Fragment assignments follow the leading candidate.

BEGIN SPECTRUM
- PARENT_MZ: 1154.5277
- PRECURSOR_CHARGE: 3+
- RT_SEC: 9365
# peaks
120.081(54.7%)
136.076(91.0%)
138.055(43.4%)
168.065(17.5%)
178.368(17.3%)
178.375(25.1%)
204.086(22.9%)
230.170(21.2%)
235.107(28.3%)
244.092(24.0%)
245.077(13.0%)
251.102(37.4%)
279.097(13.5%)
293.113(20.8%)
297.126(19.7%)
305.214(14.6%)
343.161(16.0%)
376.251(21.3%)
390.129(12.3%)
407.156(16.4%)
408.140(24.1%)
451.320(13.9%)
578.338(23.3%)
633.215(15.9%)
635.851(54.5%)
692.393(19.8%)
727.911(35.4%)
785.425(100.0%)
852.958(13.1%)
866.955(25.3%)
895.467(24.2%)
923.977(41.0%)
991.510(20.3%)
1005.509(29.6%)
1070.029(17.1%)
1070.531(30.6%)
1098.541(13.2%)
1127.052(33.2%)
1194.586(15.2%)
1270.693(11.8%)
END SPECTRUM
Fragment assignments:
- 297.126: y2 +FM
- 376.251: b1 +[TMTpro]-A
- 578.338: b5^2+
- 1270.693: b6 +D
- 635.851: b6^2+
- 692.393: b7^2+ +L
- 727.911: b8^2+ +A
- 785.425: b9^2+ +D
- 866.955: b10^2+ +Y
- 895.467: b11^2+ +G
- 923.977: b12^2+ +G
- 1005.509: b13^2+ +Y
- 1070.029: b14^2+ +E
- 1098.541: b15^2+ +G
- 1127.052: b16^2+ +G
- 244.092: QD internal
- 245.077: ED internal
- 251.102: DY-CO internal
- 279.097: DY internal
- 293.113: YE internal
- 343.161: VQD internal
- 390.129: DYE-H2O internal
- 407.156: QDY internal
- 408.140: DYE internal
- 120.081: Imm-F
- 136.076: Imm-Y
- 305.214: whole tag
- 1070.531: b14^2+ 13C
Ranking:
- [TMTpro]-ATMK[TMTpro]DDLADYGGYEGGYVQDYEDFM - 99%
Mods: a TMTpro tag on the N-terminus and a TMTpro tag on K4; Formula: C141[13C]14H223N29[15N]4O52S2; Theoretical neutral mass: 3460.5612 Da; Precursor error: +0.0 ppm; Cleavages seen: 14 of 24; Observed mass: 3460.561 Da; Residues the ladder does not order: T2-D5, Y17-D23, F24-M25

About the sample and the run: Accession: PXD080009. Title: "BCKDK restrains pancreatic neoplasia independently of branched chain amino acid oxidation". Sample from Mus musculus. Recorded for this sample: material: pancreas tissue; extract: phosphopeptide enrichment (Fe-NTA). Proteolysis was carried out with trypsin. The measurements used Orbitrap Fusion Lumos as the mass spectrometer and HCD for fragmentation.